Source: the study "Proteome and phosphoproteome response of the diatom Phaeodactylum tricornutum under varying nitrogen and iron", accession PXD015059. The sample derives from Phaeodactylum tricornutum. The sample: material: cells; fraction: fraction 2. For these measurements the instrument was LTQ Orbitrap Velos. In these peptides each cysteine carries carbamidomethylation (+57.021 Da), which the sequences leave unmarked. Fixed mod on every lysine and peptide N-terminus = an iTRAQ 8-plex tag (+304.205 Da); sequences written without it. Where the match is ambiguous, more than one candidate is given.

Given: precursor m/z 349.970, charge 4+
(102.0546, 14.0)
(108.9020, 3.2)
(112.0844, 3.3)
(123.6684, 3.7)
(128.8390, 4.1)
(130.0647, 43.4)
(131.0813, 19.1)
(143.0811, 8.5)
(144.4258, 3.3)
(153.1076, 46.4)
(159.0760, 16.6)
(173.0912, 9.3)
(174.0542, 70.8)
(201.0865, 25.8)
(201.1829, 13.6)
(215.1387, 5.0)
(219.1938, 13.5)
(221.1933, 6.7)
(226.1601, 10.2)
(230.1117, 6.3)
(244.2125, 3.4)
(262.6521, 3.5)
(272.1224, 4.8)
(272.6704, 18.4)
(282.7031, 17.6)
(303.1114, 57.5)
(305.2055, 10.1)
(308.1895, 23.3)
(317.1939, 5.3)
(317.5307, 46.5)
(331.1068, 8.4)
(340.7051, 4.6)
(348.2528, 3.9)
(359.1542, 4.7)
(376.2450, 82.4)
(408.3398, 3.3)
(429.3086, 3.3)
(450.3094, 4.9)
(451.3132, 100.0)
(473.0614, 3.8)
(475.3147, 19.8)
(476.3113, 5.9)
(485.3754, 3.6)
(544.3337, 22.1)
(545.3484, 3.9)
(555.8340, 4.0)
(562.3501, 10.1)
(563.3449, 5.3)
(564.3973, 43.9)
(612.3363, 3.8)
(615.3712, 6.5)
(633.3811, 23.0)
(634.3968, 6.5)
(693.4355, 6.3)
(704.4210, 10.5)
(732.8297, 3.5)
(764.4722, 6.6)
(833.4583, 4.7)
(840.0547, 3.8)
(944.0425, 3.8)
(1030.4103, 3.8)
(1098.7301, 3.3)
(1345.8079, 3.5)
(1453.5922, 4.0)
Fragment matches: {"451.3132": "y1", "226.1601": "y1²⁺", "564.3973": "y2", "282.7031": "y2²⁺", "693.4355": "y3", "764.4722": "y4", "376.2450": "b1", "475.3147": "b2", "562.3501": "b3", "633.3811": "b4", "704.4210": "b5", "833.4583": "b6", "544.3337": "b3-H2O", "615.3712": "b4-H2O", "348.2528": "a1", "230.1117": "int SAA", "272.1224": "int AAE", "359.1542": "int SAAE", "102.0546": "Imm-E", "305.2055": "cleaved tag", "476.3113": "b2+i", "563.3449": "b3+i"}
Interpretation: AVSAAELK
Est. probability: 0.99
Other contenders: n/a
Mods: only the fixed ones; Molecular formula: C48[13C]14H109N15[15N]2O18; Theoretical neutral mass: 1395.8547 Da; Backbone bonds with an ion: 7 of 7; Measured neutral mass: 1395.851 Da; Stretches of unproven order: none